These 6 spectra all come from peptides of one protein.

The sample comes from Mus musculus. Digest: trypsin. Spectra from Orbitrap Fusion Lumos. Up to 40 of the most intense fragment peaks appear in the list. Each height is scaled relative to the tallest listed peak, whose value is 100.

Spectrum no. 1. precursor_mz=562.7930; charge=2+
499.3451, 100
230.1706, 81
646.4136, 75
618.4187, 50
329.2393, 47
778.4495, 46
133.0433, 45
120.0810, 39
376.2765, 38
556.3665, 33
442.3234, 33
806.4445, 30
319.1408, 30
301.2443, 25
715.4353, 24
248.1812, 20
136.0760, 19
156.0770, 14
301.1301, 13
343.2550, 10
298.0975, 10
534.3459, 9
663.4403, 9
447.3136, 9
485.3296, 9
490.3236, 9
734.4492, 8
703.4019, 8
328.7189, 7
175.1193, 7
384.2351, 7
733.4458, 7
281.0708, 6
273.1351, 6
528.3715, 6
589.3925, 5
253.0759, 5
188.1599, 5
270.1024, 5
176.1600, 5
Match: [TMT6plex]-VLGFC[Carbamidomethyl]HY 0.95
Annotation:
120.0810: F immonium
133.0433: C(cam) immonium
136.0760: Y immonium
230.1706: intact tag
270.1024: C[Carbamidomethyl]H-CO internal
298.0975: C[Carbamidomethyl]H internal
301.1301: y2-H2O
301.2443: a1
319.1408: y2
329.2393: b1
442.3234: b2
499.3451: b3
618.4187: a4
646.4136: b4
778.4495: a5
806.4445: b5

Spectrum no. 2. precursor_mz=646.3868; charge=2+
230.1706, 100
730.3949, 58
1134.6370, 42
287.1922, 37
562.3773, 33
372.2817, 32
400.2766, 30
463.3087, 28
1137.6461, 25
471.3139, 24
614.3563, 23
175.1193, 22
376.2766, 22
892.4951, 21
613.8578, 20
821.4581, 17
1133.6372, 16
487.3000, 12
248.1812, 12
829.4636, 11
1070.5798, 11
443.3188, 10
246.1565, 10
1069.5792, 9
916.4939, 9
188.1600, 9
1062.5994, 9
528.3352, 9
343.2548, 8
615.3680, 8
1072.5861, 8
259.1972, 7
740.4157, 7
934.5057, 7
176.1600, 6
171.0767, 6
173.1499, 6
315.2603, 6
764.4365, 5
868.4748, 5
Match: [TMT6plex]-GIAGSDVSK[TMT6plex] 0.99
Annotation:
230.1706: intact tag
259.1972: a1
287.1922: b1
372.2817: a2
376.2766: y1
400.2766: b2
443.3188: a3
463.3087: y2
471.3139: b3
528.3352: b4
562.3773: y3
615.3680: b5
730.3949: b6
764.4365: y5
821.4581: y6
829.4636: b7
892.4951: y7
916.4939: b8

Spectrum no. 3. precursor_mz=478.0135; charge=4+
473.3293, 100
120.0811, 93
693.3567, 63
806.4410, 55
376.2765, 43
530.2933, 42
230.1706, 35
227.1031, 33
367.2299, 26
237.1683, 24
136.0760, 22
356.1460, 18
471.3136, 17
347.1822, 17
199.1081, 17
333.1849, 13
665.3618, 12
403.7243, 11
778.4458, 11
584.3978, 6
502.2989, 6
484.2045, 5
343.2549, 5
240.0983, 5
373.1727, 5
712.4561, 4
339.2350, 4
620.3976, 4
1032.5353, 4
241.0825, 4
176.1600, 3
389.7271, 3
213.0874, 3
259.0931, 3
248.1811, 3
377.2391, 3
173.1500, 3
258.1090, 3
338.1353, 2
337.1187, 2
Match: [TMT6plex]-HYYLPEEQFPK[TMT6plex] 0.99
Annotation:
120.0811: F immonium
136.0760: Y immonium
199.1081: PE-CO internal
227.1031: PE internal
230.1706: intact tag
237.1683: y2^2+
240.0983: EQ-H2O internal
241.0825: EE-H2O internal
258.1090: EQ internal
259.0931: EE internal
338.1353: PEE-H2O internal
339.2350: a1
347.1822: b3^2+
356.1460: PEE internal
367.2299: b1
376.2765: y1
403.7243: b4^2+
473.3293: y2
484.2045: PEEQ internal
502.2989: a2
530.2933: b2
620.3976: y3
665.3618: a3
693.3567: b3
778.4458: a4
806.4410: b4
1032.5353: b6

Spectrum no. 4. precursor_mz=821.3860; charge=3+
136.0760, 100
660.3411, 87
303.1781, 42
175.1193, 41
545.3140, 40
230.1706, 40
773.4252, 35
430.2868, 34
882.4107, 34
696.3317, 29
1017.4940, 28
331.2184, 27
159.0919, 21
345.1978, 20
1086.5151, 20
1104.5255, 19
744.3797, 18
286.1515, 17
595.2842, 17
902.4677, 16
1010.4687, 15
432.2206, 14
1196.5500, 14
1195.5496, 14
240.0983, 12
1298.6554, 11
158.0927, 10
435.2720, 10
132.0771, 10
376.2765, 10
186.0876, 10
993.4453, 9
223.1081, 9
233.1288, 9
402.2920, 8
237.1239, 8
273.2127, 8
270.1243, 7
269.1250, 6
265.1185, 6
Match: [TMT6plex]-TVN[Deamidated]DLEDSYGQQWTYEQR 0.99
Annotation:
136.0760: Y immonium
158.0927: y1-NH3
159.0919: W immonium
175.1193: y1
186.0876: GQ internal
230.1706: intact tag
237.1239: TY-CO internal
265.1185: TY internal
286.1515: y2-NH3
303.1781: y2
331.2184: b1
402.2920: a2
430.2868: b2
432.2206: y3
545.3140: b3
595.2842: y4
660.3411: b4
696.3317: y5
773.4252: b5
882.4107: y6
902.4677: b6
993.4453: y7-NH3
1010.4687: y7
1017.4940: b7
1086.5151: b8-H2O
1104.5255: b8
1195.5496: y9
1196.5500: y9 isotope

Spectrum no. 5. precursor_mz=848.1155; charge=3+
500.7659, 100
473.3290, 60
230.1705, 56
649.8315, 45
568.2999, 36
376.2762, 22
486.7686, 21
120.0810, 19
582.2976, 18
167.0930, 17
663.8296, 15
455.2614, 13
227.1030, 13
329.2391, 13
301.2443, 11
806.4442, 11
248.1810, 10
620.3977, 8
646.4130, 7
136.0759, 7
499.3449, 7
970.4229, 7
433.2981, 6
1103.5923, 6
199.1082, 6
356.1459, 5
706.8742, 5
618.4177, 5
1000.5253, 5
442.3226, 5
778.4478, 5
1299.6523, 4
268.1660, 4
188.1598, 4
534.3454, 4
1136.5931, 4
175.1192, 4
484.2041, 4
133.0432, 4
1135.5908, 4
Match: [TMT6plex]-VLGFC[Carbamidomethyl]H[Carbamidomethyl]YYLPEEQFPK[TMT6plex] 0.90
Annotation:
120.0810: F immonium
133.0432: C(cam) immonium
136.0759: Y immonium
199.1082: PE-CO internal
227.1030: PE internal
230.1705: intact tag
301.2443: a1
329.2391: b1
356.1459: PEE internal
376.2762: y1
442.3226: b2
473.3290: y2
484.2041: PEEQ internal
499.3449: b3
500.7659: b6^2+
582.2976: b7^2+
618.4177: a4
620.3977: y3
646.4130: b4
663.8296: b8^2+
778.4478: a5
806.4442: b5
1000.5253: b6
1103.5923: y7

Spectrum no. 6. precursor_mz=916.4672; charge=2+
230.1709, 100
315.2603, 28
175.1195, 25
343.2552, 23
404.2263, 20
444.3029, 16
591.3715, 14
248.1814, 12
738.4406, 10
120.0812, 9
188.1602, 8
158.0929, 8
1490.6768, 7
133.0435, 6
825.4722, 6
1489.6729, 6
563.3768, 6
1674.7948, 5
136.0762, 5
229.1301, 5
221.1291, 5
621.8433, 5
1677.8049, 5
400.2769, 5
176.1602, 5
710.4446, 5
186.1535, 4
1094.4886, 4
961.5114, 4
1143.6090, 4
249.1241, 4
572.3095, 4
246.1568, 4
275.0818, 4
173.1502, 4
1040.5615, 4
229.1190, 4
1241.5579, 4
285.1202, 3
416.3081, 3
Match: [TMT6plex]-ITFFSTNC[Carbamidomethyl]VEGTAR 0.99
Annotation:
120.0812: F immonium
133.0435: C(cam) immonium
158.0929: y1-NH3
175.1195: y1
221.1291: TF-CO internal
229.1190: VE internal
229.1301: y2-NH3
230.1709: intact tag
246.1568: y2
249.1241: TF internal
275.0818: NC[Carbamidomethyl] internal
315.2603: a1
343.2552: b1
404.2263: y4
416.3081: a2
444.3029: b2
563.3768: a3
591.3715: b3
710.4446: a4
738.4406: b4
825.4722: b5
1040.5615: b7
1094.4886: y10
1241.5579: y11
1489.6729: y13
1490.6768: y13 isotope

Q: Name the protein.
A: Sodium/potassium-transporting ATPase subunit alpha-3 (Atp1a3, Q6PIC6).

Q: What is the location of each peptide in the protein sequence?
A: ITFFSTNCVEGTAR (232-245), VLGFCHY (542-548), VLGFCHYYLPEEQFPK (542-557), HYYLPEEQFPK (547-557), GIAGSDVSK (725-733), TVNDLEDSYGQQWTYEQR (884-901).

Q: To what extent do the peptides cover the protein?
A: covered=57; length=1013 residues; coverage=6%